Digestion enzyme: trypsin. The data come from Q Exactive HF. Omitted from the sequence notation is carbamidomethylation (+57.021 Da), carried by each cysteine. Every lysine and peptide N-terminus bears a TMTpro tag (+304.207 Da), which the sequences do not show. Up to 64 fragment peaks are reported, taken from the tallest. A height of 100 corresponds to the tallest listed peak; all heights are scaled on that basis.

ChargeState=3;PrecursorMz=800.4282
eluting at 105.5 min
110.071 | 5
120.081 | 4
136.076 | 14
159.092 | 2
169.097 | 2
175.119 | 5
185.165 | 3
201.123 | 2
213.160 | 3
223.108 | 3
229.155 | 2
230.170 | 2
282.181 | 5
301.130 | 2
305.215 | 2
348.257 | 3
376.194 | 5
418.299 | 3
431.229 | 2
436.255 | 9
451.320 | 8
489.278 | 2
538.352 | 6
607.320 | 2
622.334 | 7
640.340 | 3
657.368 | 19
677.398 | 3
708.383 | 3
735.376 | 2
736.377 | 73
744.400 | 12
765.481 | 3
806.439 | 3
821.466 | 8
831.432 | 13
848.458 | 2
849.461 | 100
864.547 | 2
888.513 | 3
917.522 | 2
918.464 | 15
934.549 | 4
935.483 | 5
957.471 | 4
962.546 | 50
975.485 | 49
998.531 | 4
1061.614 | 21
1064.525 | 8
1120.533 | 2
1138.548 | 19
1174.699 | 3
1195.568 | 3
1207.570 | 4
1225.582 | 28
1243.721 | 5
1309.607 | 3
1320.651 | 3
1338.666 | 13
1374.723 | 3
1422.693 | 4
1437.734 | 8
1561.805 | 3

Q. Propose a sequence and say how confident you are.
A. MWNLIVLSYGSSSPALSNR - firm, 99%

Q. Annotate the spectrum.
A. {"849.46": "b4", "736.38": "b3", "962.55": "b5", "975.49": "y10", "1225.58": "y12", "1061.61": "b6", "1138.55": "y11", "657.37": "y6", "918.46": "y9", "136.08": "immonium Y", "1338.67": "y13", "831.43": "y8", "744.40": "y7", "436.26": "b1", "821.47": "a4", "1437.73": "y14", "622.33": "b2", "175.12": "y1", "376.19": "y3", "282.18": "int(PAL)", "1243.72": "b8-H2O", "957.47": "y10-H2O", "1207.57": "y12-H2O", "934.55": "a5", "640.34": "y6-NH3", "1174.70": "b7", "185.17": "int(IV-CO)", "213.16": "int(IV)", "708.38": "a3", "1320.65": "y13-H2O", "159.09": "immonium W", "1120.53": "y11-H2O", "489.28": "y4", "301.13": "int(WN)", "169.10": "int(PA)", "201.12": "int(LS)", "305.22": "intact tag"}

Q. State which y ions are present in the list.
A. y1, y3, y4, y6, y7, y8, y9, y10, y11, y12, y13 and y14.

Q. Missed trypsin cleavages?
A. Count: 0.

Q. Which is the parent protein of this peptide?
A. Gamma-aminobutyric acid type B receptor subunit 1 (Gabbr1, Q9Z0U4), residues 258 to 276.